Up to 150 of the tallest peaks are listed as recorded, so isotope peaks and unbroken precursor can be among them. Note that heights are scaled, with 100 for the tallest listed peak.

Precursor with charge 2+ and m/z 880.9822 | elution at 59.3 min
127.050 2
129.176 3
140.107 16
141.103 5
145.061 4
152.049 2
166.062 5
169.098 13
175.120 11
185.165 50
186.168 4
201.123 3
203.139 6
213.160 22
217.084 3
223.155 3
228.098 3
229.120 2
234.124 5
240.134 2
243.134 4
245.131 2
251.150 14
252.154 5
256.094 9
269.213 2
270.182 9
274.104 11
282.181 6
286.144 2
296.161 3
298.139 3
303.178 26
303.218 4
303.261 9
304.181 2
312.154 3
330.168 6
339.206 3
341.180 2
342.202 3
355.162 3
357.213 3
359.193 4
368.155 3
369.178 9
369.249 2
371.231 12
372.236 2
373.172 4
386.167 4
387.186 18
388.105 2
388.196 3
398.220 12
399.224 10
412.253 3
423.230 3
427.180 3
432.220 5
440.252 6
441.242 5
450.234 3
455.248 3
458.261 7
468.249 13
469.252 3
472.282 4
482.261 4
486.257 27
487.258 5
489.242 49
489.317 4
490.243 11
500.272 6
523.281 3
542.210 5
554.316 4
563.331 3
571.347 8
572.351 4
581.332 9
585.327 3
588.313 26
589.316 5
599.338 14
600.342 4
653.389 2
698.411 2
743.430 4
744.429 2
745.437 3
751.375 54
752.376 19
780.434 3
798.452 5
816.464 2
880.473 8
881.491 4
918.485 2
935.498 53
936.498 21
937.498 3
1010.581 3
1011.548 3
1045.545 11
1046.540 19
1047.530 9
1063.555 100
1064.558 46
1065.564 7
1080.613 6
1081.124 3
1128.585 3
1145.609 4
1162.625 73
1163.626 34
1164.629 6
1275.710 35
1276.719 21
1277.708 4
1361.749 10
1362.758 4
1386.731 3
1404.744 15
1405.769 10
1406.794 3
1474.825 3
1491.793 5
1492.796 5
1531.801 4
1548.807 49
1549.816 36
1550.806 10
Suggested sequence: VIGSELVQK[Propionyl]YVGEGAR, 90%
Modifications: propionylation on K9
Monoisotopic mass: 1759.9468 Da
Matched intensity: 72%
Cleavages seen: 13 of 15
Protein: 26S proteasome regulatory subunit 7 (PSMC2, P35998)
Stretches of unproven order: V1-I2, G14-A15
Fragment matches: 175.120 [y1], 303.178 [y3], 432.220 [y4], 489.242 [y5], 588.313 [y6], 751.375 [y7], 935.498 [y8], 468.249 [y8++], 1063.555 [y9], 1162.625 [y10], 1275.710 [y11], 1404.744 [y12], 1491.793 [y13], 1548.807 [y14], 213.160 [b2], 270.182 [b3], 357.213 [b4], 486.257 [b5], 599.338 [b6], 698.411 [b7], 1010.581 [b9], 1045.545 [y9-H2O], 523.281 [y9-H2O++], 1145.609 [y10-NH3], 1386.731 [y12-H2O], 339.206 [b4-H2O], 581.332 [b6-H2O], 185.165 [a2], 458.261 [a5], 571.347 [a6], 127.050 [int. GS-H2O], 145.061 [int. GS], 217.084 [int. SE], 243.134 [int. EL], 256.094 [int. GSE-H2O], 274.104 [int. GSE], 312.154 [int. SEL-H2O], 330.168 [int. SEL], 342.202 [int. ELV], 387.186 [int. IGSE], 186.168 [a2 isotope], 304.181 [y3 isotope], 487.258 [b5 isotope], 490.243 [y5 isotope], 572.351 [a6 isotope], 589.316 [y6 isotope], 600.342 [b6 isotope], 752.376 [y7 isotope], 936.498 [y8 isotope], 937.498 [y8 2nd isotope], 1064.558 [y9 isotope], 1065.564 [y9 2nd isotope], 1163.626 [y10 isotope], 1164.629 [y10 2nd isotope], 1276.719 [y11 isotope], 1492.796 [y13 isotope], 1549.816 [y14 isotope]

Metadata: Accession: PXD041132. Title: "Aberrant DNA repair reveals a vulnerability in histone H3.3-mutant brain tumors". organism=Homo sapiens. Sample details: strain: U2OS; material: cells (histone gel bands from total extract). Proteins were subjected to digestion with trypsin. Fragmentation was carried out by HCD, with Q Exactive HF as the instrument.